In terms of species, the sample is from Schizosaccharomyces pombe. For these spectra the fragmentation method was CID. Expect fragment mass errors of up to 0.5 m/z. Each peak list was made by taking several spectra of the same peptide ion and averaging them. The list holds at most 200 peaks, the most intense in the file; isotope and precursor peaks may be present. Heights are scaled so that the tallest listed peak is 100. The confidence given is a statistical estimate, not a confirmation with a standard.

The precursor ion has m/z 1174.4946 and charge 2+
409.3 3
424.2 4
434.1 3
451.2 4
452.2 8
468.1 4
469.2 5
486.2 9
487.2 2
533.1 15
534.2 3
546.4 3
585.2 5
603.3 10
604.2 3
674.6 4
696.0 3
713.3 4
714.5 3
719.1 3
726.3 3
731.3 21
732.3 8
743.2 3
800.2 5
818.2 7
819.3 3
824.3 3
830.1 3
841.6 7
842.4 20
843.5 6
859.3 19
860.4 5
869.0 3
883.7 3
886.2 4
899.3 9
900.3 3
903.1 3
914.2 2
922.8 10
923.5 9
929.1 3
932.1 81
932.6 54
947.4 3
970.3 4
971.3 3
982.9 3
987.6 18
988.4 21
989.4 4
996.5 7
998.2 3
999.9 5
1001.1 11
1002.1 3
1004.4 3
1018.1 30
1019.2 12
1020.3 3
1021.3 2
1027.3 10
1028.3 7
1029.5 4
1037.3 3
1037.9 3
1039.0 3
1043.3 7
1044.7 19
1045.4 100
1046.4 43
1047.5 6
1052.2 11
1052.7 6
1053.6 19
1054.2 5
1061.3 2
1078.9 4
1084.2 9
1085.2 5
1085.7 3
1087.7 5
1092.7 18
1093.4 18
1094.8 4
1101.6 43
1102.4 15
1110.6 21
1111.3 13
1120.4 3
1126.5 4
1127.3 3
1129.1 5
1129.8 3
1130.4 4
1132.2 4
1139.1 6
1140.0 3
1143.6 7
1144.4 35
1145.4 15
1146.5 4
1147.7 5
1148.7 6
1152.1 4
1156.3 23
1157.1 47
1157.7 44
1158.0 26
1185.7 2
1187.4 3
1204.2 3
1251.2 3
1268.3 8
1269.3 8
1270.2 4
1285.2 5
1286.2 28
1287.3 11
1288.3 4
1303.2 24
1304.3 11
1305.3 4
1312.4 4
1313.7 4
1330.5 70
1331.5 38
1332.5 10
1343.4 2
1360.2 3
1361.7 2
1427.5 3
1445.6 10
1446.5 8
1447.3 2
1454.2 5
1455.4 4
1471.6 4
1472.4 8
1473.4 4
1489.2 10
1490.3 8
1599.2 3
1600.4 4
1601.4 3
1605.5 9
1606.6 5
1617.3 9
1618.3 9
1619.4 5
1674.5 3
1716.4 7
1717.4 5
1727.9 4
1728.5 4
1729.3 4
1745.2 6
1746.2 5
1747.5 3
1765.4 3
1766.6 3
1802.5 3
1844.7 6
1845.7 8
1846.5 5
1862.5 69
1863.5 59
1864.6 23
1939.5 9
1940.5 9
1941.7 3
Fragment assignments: 603.3 (y5) | 731.3 (y7) | 859.3 (y8) | 988.4 (y9) | 1045.4 (y10) | 1144.4 (y11) | 1330.5 (y12) | 1445.6 (y13) | 1605.5 (y14) | 1862.5 (y16) | 932.1 (y16++) | 1053.6 (y18++) | 1110.6 (y19++) | 486.2 (b5) | 743.2 (b7) | 903.1 (b8) | 1018.1 (b9) | 1204.2 (b10) | 1303.2 (b11) | 1489.2 (b13) | 1617.3 (b14) | 1674.5 (b15) | 1802.5 (b17) | 1939.5 (b18) | 585.2 (y5-H2O) | 842.4 (y8-NH3) | 1027.3 (y10-H2O) | 1126.5 (y11-H2O) | 1427.5 (y13-H2O) | 1747.5 (y15-H2O) | 1844.7 (y16-H2O) | 468.1 (b5-H2O) | 886.2 (b8-NH3) | 1001.1 (b9-NH3) | 1286.2 (b11-NH3) | 1343.4 (b12-NH3) | 1472.4 (b13-NH3) | 1600.4 (b14-NH3) | 1728.5 (b16-NH3) | 1101.6 (b20++ or y19-H2O++) | 487.2 (b5 M+1) | 604.2 (y5 M+1) | 732.3 (y7 M+1) | 843.5 (y8-NH3 M+1) | 860.4 (y8 M+1) | 989.4 (y9 M+1) | 1002.1 (b9-NH3 M+1) | 1019.2 (b9 M+1) | 1046.4 (y10 M+1) | 1127.3 (y11-H2O M+1) | 1145.4 (y11 M+1) | 1287.3 (b11-NH3 M+1) | 1304.3 (b11 M+1) | 1331.5 (y12 M+1) | 1446.5 (y13 M+1) | 1473.4 (b13-NH3 M+1) | 1490.3 (b13 M+1) | 1601.4 (b14-NH3 M+1) | 1606.6 (y14 M+1) | 1618.3 (b14 M+1) | 1729.3 (b16-NH3 M+1) | 1863.5 (y16 M+1) | 1940.5 (b18 M+1)
ID: AGNNEPC[Carbamidomethyl]C[Carbamidomethyl]DWVGEQGAGHYVK (99%)
Modifications: carbamidomethylation on C7 and carbamidomethylation on C8
Formula: C98H142N30O34S2
Calculated monoisotopic mass: 2346.9746 Da
Matched intensity: 57%
Backbone bonds with an ion: 15 of 20
From protein: 6-phosphogluconate dehydrogenase, decarboxylating (SPBC660.16, P78812)
Taxon: Schizosaccharomyces pombe